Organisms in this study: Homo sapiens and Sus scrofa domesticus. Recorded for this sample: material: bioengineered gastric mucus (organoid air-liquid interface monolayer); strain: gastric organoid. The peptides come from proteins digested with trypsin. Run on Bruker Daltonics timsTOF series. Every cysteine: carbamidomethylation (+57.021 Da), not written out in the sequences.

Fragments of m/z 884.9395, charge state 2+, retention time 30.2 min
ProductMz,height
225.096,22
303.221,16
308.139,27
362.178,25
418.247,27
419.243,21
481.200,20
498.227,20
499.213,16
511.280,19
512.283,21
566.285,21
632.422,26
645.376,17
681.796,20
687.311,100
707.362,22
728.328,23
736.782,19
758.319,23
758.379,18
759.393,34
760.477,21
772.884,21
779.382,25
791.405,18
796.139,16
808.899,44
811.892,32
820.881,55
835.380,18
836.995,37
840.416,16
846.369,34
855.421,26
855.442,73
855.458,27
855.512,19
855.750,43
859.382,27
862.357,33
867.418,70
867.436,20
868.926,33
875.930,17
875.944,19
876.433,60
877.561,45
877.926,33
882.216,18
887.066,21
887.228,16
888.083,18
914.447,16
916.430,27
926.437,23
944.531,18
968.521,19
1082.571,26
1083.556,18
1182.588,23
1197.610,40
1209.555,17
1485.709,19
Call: HSTVFDNLPNPEDRK
ID confidence: near certain, 99%
Mods: none
Molecular formula: C76H117N23O26
Monoisotopic mass: 1767.8540 Da
Protein match: Serotransferrin (TF, Q29443)
Residues: 230-244
Species: Bos taurus
Observed mass: 1767.864 Da
Annotation: 225.10 = b2 | 303.22 = y2 | 308.14 = b3-H2O | 362.18 = VFD internal | 418.25 = y3 | 687.31 = b6 | 758.38 = y6 | 772.88 = y13++ | 811.89 = b14++ | 855.44 = y7 | 875.93 = prec-H2O++ | 876.43 = prec-NH3++ | 914.45 = b8 | 968.52 = y8 | 1082.57 = y9 | 1197.61 = y10